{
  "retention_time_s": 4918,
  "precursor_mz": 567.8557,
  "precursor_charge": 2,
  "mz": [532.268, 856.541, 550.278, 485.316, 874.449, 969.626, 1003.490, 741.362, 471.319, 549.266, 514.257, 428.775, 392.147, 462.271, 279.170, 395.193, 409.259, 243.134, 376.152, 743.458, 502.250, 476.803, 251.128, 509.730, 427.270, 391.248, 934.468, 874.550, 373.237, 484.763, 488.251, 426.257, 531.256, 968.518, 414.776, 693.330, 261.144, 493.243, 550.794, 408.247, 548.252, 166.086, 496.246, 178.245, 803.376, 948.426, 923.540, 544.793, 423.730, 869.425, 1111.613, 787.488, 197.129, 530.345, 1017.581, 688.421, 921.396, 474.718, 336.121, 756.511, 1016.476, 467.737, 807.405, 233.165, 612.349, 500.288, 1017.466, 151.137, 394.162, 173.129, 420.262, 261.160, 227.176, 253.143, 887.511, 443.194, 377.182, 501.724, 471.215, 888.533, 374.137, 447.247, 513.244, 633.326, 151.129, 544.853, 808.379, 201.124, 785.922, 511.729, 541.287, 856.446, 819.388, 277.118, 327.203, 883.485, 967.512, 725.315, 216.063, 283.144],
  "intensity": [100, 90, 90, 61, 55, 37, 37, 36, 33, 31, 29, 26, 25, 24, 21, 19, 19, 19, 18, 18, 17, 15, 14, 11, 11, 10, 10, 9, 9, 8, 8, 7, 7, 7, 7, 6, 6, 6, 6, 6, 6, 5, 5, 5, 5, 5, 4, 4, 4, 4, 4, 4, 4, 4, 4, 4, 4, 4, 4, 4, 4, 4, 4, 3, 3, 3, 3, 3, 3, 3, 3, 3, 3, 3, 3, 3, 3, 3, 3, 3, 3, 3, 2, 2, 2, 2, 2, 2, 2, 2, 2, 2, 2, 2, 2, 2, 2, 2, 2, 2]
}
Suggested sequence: IFIRNVLLF, probability 98%
Molecular formula: C57H91N13O11
Precursor error: +0.7 ppm
Backbone bonds with an ion: 5 of 8
Protein: Reticulophagy regulator 3 (RETREG3, Q86VR2)
Protein positions: 153-161
Taxon: Homo sapiens
What each peak is: {"856.54": "b7", "485.32": "b8++", "969.63": "b8", "428.78": "b7++", "279.17": "y2", "743.46": "b6", "476.80": "b8-NH3++", "874.55": "y7", "166.09": "y1", "530.35": "b4", "233.17": "a2", "420.26": "b7-NH3++", "261.16": "b2", "327.20": "internal-NVL"}

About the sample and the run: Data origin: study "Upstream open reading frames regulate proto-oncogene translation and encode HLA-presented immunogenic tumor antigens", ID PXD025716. Sample from Homo sapiens. Conditions of this sample: material: CD34-enriched hematopoietic progenitor cells from mobilized blood; clinical group: benign (no hematological malignancy); extract: HLA class I peptides (W6/32 immunoaffinity); method: nano-LC-MS/MS, Orbitrap Fusion Lumos, CID, positive. Take into account that no protease digestion was applied to these peptides. Which fragmentation method? CID.